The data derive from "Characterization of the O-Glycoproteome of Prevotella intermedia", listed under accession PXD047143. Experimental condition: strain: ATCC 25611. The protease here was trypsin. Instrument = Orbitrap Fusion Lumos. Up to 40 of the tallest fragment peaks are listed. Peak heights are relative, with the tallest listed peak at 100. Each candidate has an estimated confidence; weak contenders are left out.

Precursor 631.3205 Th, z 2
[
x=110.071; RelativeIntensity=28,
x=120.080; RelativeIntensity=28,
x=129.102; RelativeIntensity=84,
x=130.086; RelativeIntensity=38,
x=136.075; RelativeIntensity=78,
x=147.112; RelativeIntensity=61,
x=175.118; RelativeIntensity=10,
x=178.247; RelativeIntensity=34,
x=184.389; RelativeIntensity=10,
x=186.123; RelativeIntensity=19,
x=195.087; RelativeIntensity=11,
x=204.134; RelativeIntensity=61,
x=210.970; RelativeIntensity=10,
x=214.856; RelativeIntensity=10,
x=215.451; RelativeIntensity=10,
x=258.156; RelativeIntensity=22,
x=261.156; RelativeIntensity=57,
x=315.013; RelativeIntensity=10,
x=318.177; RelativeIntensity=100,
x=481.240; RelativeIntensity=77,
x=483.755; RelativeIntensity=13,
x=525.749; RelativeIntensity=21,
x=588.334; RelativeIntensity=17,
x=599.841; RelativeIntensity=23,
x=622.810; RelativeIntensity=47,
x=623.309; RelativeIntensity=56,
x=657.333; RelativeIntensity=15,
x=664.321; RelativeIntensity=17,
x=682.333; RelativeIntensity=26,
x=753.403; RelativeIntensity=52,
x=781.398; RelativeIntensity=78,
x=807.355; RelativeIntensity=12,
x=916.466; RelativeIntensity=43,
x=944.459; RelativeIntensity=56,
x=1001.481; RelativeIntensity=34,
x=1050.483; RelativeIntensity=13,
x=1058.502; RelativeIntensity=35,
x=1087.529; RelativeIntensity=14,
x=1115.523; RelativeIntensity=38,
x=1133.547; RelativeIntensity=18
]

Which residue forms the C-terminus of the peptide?
Lysine [K].

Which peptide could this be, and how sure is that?
RFGSFSVYGGGK, confident

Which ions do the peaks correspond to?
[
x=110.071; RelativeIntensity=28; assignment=unknown,
x=120.080; RelativeIntensity=28; assignment=immonium F,
x=129.102; RelativeIntensity=84; assignment=y1-18,
x=130.086; RelativeIntensity=38; assignment=y1-17,
x=136.075; RelativeIntensity=78; assignment=immonium Y,
x=147.112; RelativeIntensity=61; assignment=y1,
x=175.118; RelativeIntensity=10; assignment=unknown,
x=178.247; RelativeIntensity=34; assignment=unknown,
x=184.389; RelativeIntensity=10; assignment=unknown,
x=186.123; RelativeIntensity=19; assignment=y2-18,
x=195.087; RelativeIntensity=11; assignment=unknown,
x=204.134; RelativeIntensity=61; assignment=y2,
x=210.970; RelativeIntensity=10; assignment=unknown,
x=214.856; RelativeIntensity=10; assignment=unknown,
x=215.451; RelativeIntensity=10; assignment=unknown,
x=258.156; RelativeIntensity=22; assignment=unknown,
x=261.156; RelativeIntensity=57; assignment=y3,
x=315.013; RelativeIntensity=10; assignment=unknown,
x=318.177; RelativeIntensity=100; assignment=y4,
x=481.240; RelativeIntensity=77; assignment=y5,
x=483.755; RelativeIntensity=13; assignment=unknown,
x=525.749; RelativeIntensity=21; assignment=unknown,
x=588.334; RelativeIntensity=17; assignment=unknown,
x=599.841; RelativeIntensity=23; assignment=unknown,
x=622.810; RelativeIntensity=47; assignment=prec-17^2,
x=623.309; RelativeIntensity=56; assignment=prec-17^2 iso1,
x=657.333; RelativeIntensity=15; assignment=unknown,
x=664.321; RelativeIntensity=17; assignment=b6-18,
x=682.333; RelativeIntensity=26; assignment=b6,
x=753.403; RelativeIntensity=52; assignment=a7,
x=781.398; RelativeIntensity=78; assignment=b7,
x=807.355; RelativeIntensity=12; assignment=unknown,
x=916.466; RelativeIntensity=43; assignment=a8,
x=944.459; RelativeIntensity=56; assignment=b8,
x=1001.481; RelativeIntensity=34; assignment=b9,
x=1050.483; RelativeIntensity=13; assignment=unknown,
x=1058.502; RelativeIntensity=35; assignment=b10,
x=1087.529; RelativeIntensity=14; assignment=a11,
x=1115.523; RelativeIntensity=38; assignment=b11,
x=1133.547; RelativeIntensity=18; assignment=unknown
]